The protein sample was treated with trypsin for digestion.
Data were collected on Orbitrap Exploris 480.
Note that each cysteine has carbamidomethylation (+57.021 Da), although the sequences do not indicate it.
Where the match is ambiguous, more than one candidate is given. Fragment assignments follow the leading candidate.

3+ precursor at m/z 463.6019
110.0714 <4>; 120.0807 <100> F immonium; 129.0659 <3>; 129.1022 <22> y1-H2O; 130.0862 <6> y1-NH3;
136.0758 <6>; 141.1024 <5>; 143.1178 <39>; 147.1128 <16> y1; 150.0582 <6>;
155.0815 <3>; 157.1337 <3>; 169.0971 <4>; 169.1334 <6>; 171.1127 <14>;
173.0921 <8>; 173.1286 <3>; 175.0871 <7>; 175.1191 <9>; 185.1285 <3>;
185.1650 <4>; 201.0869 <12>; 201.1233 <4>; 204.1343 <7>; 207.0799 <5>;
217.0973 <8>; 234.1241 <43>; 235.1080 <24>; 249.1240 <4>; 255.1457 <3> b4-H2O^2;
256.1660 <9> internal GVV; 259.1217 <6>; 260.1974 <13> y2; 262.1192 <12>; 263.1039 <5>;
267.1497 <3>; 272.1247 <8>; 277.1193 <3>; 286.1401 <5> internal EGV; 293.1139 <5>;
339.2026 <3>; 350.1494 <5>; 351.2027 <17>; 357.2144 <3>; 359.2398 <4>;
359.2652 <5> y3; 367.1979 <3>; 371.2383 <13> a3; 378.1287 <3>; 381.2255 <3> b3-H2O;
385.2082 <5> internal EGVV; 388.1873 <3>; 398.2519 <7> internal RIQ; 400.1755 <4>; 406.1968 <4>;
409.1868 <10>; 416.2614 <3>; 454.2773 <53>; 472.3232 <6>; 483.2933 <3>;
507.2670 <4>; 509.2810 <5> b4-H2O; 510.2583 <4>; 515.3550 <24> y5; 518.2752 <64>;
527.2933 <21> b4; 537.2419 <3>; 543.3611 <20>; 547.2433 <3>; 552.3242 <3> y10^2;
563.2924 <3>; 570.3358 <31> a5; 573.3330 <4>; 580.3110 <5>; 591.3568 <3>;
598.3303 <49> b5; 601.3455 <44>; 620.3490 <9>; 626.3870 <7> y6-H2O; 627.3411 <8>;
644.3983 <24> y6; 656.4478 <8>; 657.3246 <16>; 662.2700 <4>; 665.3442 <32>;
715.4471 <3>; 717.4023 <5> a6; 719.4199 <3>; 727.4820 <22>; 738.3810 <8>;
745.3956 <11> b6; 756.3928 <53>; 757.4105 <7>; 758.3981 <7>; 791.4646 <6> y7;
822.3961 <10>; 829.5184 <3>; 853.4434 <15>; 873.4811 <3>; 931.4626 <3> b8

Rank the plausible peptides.
ERIQAFEGVVIK
ID confidence: 99%